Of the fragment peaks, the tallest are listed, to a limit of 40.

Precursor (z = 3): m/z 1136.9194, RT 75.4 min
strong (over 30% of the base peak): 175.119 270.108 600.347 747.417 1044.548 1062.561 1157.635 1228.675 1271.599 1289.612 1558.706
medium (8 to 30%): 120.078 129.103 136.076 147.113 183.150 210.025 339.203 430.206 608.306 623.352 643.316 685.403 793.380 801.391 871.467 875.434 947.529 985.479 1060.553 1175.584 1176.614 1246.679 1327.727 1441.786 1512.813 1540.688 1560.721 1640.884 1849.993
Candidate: no peptide assigned
Precursor neutral mass: 3407.736 Da

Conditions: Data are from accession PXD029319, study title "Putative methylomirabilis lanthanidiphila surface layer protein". The sample derives from Candidatus Methylomirabilis lanthanidiphila. The study asks what gives Methylomirabilis lanthanidiphila its polygonal cell shape and identifies its surface layer (S-layer) protein. S-layer patches were enriched from an anaerobic methane-oxidizing bioreactor enrichment culture by SDS boiling and ultracentrifugation, then digested in solution and analysed by shotgun proteomics, including a check for glycosylation. Conditions of this sample: material: enriched S-layer patches from bioreactor enrichment culture; medium: nitrite mineral medium with methane; extract: S-layer enrichment (SDS boiling, ultracentrifugation). Peptides were produced with trypsin as the protease. Acquired on Q Exactive.